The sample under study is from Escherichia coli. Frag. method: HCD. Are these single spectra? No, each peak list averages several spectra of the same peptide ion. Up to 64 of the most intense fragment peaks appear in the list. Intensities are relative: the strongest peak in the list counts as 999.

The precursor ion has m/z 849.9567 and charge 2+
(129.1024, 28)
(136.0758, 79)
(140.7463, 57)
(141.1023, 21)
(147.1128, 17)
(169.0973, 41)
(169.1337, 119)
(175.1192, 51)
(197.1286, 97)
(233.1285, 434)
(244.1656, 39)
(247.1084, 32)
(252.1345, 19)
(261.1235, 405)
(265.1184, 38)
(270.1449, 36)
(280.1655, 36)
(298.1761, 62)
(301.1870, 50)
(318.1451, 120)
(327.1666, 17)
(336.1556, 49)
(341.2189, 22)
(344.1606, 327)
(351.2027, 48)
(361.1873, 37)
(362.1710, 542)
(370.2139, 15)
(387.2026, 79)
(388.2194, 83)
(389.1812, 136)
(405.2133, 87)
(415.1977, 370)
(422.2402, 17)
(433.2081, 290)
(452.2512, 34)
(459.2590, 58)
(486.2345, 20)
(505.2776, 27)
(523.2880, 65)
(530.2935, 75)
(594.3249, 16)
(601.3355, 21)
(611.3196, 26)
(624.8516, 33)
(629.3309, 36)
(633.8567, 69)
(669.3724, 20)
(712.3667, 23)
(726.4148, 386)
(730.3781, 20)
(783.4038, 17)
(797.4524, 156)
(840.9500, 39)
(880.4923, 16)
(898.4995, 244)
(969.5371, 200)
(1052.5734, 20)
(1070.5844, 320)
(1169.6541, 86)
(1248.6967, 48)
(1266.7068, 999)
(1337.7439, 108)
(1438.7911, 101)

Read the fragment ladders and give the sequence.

The precursor's neutral mass is 1697.899 Da, given m/z 849.9567 and charge 2+.

The y ladder begins at 19.018 (water plus a proton) and is read from the C-terminus:
y1 147.1128: +128.0950 = K
y2 244.1656: +97.0528 = P
y3 301.1870: +57.0214 = G
y4 388.2194: +87.0324 = S
y5 459.2590: +71.0396 = A
y6 530.2935: +71.0345 = A
y8 726.4148: +196.1213 = maybe P + V; order not shown
y9 797.4524: +71.0376 = A
y10 898.4995: +101.0471 = T
y11 969.5371: +71.0376 = A
y ion 1266.7068: +297.1697 = a gap that this step does not resolve
y ion 1337.7439: +71.0371 = A
y ion 1438.7911: +101.0472 = T
How far from the last y ion to MH+? 260.12 = maybe L/I + M(+15.99), or P + Y; order not shown

b ions read from the N-terminal end; the starting point is a proton (1.007):
b2 261.1235: +260.1162 = maybe L/I + M(+15.99), or P + Y; order not shown
b3 362.1710: +101.0475 = T
b4 433.2081: +71.0371 = A
b6 629.3309: +196.1228 = maybe P + V; order not shown
b7 730.3781: +101.0472 = T

Combined: (260.1162 Da)TA(196.1228 Da)TATA(196.1213 Da)AASGPK. These steps give only the mass of each gap.

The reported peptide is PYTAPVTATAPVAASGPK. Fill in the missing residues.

PY weighs 260.116, for the gap of 260.1162.
PV weighs 196.121, for the gap of 196.1228.
PV weighs 196.121, for the gap of 196.1213.
The peptide's calculated mass is 1697.899 Da.

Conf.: 0.99
Explained peaks: y1-H2O (129.10); immonium Y (136.08); int AP-CO (141.10); y1 (147.11); int AP (169.10); int PV-CO (169.13); int PV (197.13); a2 (233.13); y2 (244.17); int YT-H2O (247.11); int TAP-H2O (252.13); b2 (261.12); int YT (265.12); int TAP (270.14); int PVT-H2O (280.17); int PVT (298.18); y3 (301.19); int YTA-H2O (318.15); int YTA (336.16); b3-H2O (344.16); b3 (362.17); y4-H2O (370.21); y4 (388.22); a4 (405.21); b4-H2O (415.20); b4 (433.21); y5 (459.26); y6 (530.29); a6 (601.34); b6-H2O (611.32); y14-H2O++ (624.85); b6 (629.33); y14++ (633.86); y15++ (669.37); b7-H2O (712.37); y8 (726.41); b7 (730.38); b8-H2O (783.40); y9 (797.45); precursor-H2O++ (840.95); y10-H2O (880.49); y10 (898.50); y11 (969.54); y14-H2O (1248.70); y14 (1266.71); y15 (1337.74); y16 (1438.79)